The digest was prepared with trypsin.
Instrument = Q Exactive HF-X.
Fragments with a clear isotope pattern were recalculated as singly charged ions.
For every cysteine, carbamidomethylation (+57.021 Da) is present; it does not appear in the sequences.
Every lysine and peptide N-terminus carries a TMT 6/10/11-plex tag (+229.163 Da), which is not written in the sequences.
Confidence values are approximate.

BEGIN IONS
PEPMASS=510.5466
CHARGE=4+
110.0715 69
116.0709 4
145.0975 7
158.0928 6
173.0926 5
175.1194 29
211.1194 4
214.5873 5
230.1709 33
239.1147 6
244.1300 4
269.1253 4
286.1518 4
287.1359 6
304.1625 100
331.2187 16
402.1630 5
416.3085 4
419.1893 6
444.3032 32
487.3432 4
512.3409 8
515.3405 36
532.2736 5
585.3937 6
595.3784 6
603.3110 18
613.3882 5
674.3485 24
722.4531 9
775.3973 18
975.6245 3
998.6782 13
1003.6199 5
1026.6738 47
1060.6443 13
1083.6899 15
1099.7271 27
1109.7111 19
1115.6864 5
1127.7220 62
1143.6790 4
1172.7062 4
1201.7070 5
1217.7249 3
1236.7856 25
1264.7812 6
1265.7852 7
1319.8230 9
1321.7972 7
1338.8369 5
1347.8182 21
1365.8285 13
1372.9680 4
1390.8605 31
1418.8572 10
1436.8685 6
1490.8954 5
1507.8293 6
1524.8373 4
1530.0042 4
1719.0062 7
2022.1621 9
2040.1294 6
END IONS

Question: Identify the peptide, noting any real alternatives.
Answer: TIAPGKTHTAAIDER - 99%

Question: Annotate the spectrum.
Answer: {"y1+": 175.12, "y2+": 304.16, "y3+": 419.19, "y4+": 532.27, "y5+": 603.31, "y6+": 674.35, "y7+": 775.40, "y12+": 1524.84, "b1+": 331.22, "b2+": 444.30, "b3+": 515.34, "b6+": 1026.67, "b7+": 1127.72, "b8+": 1264.78, "b9+": 1365.83, "b10+": 1436.87, "y1-NH3+": 158.09, "y2-H2O+": 286.15, "y2-NH3+": 287.14, "y3-NH3+": 402.16, "b7-H2O+": 1109.71, "b9-H2O+": 1347.82, "b10-H2O+": 1418.86, "a2+": 416.31, "a3+": 487.34, "a6+": 998.68, "a7+": 1099.73, "a8+": 1236.79, "TA-CO internal": 145.10, "TA internal": 173.09, "TH-CO internal": 211.12, "TH internal": 239.11, "TAA internal": 244.13, "PGK internal": 512.34, "PGKT internal": 613.39, "imm. H": 110.07, "intact tag": 230.17, "b8+ M+1": 1265.79}

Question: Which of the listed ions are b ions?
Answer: b1, b2, b3, b6, b7, b8, b9 and b10.